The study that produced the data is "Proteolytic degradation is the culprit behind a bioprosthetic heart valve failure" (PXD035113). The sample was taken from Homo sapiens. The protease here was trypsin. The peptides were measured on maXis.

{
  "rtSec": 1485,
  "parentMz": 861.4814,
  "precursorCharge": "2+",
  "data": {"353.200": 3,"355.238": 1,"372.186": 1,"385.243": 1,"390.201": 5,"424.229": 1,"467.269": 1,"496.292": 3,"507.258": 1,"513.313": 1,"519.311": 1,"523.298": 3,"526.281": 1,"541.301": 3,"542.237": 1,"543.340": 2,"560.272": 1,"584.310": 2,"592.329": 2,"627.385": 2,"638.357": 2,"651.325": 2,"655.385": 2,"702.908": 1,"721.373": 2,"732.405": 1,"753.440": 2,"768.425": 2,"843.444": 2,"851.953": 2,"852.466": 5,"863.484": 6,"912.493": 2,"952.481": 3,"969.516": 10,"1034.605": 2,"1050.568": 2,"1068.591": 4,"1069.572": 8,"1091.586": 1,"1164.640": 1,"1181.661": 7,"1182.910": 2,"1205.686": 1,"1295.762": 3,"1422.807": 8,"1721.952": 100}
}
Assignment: GLEQLLVGGSHLKENK (0.99)
Mods: none | Calculated mass: 1720.9472 Da | Intensity explained: 73% | Cleavages seen: 8 of 15 | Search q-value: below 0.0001 | Source protein: Collagen alpha-1(VI) chain (COL6A1, P12109)
Peak labels:
* 390.201 = y3 +ENK
* 768.425 = y6 +HLK
* 912.493 = y8 +GS
* 969.516 = y9 +G
* 1068.591 = y10 +V
* 1181.661 = y11 +L
* 1422.807 = y13 +QL
* 541.301 = b5
* 753.440 = b7 +LV
* 1091.586 = b11
* 372.186 = y3-H2O
* 952.481 = y9-NH3
* 1050.568 = y10-H2O
* 526.281 = y10-NH3^2
* 1164.640 = y11-NH3
* 702.908 = y13-H2O^2
* 852.466 = precursor-H2O^2
* 1721.952 = precursor
* 355.238 = int. QLL